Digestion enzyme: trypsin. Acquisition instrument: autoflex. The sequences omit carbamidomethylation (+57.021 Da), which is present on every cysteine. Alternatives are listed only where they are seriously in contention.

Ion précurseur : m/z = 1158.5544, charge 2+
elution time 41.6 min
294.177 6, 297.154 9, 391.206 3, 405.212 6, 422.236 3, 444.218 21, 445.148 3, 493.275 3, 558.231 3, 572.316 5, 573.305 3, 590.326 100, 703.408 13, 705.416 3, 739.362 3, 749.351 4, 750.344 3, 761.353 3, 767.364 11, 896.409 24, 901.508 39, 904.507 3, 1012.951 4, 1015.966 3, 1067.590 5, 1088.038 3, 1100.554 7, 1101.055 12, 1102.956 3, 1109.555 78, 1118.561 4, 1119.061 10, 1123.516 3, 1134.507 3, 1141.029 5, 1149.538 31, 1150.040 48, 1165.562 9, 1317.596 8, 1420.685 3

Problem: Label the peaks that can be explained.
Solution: y(2) 294.177; int. PAQ 297.154; y(3)-NH3 405.212; y(3) 422.236; b(4) 444.218; y(4) 493.275; y(5)-NH3 573.305; y(5) 590.326; y(6) 703.408; b(7)-H2O 749.351; b(7)-NH3 750.344; b(7) 767.364; b(8) 896.409; y(8) 901.508; y(10)-H3PO4 1067.590; parent-H3PO4 2+ 1109.555; b(11)-NH3 1134.507; parent-H2O 2+ 1149.538; parent-NH3 2+ 1150.040; y(10) 1165.562; b(13)-H3PO4 1317.596; y(13) 1420.685

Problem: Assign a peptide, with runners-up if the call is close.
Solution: EASRPPEEPSAPS[+79.9663]PTLPAQFK, 0.98

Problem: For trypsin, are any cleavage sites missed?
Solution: None were missed.

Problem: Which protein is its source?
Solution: Negative elongation factor A (NELFA, Q9H3P2), residues 351 to 371.

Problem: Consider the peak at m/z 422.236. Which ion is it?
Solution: At m/z 422.236 the ion is y(3), which denotes the last 3 residues (QFK), charge 1+.

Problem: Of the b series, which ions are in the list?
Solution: b4, b7 and b8.